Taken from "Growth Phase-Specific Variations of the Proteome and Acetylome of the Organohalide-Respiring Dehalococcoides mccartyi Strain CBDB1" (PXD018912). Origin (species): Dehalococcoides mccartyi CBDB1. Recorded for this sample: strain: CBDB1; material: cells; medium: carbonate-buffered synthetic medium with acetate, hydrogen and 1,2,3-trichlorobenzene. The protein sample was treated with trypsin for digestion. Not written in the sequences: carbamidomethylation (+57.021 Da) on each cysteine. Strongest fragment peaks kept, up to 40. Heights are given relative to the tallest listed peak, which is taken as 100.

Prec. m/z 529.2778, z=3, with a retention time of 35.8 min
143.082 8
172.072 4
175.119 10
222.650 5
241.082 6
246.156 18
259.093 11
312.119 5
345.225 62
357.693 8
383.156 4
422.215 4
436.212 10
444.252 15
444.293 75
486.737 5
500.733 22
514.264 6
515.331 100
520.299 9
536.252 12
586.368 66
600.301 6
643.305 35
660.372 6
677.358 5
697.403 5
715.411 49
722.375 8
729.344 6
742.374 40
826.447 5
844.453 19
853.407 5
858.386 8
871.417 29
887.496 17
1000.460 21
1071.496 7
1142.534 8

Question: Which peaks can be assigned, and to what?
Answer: 175.119 y1, 246.156 y2, 345.225 y3, 444.293 y4, 222.650 y4^2, 515.331 y5, 586.368 y6, 715.411 y7, 844.453 y8, 722.375 y13^2, 143.082 b2, 514.264 b5, 643.305 b6, 742.374 b7, 871.417 b8, 436.212 b8^2, 1000.460 b9, 500.733 b9^2, 1071.496 b10, 536.252 b10^2, 1142.534 b11, 697.403 y7-H2O, 826.447 y8-H2O, 853.407 b8-H2O, 241.082 internal-EE-H2O, 259.093 internal-EE

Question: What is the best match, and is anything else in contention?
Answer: AANKEEVEEAAVVAR, probability 99%

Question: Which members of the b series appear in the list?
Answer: b2, b5, b6, b7, b8, b9, b10 and b11.

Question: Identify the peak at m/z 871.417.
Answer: The peak at m/z 871.417 is the ion b8, which here means the first 8 residues (AANKEEVE), charge 1+.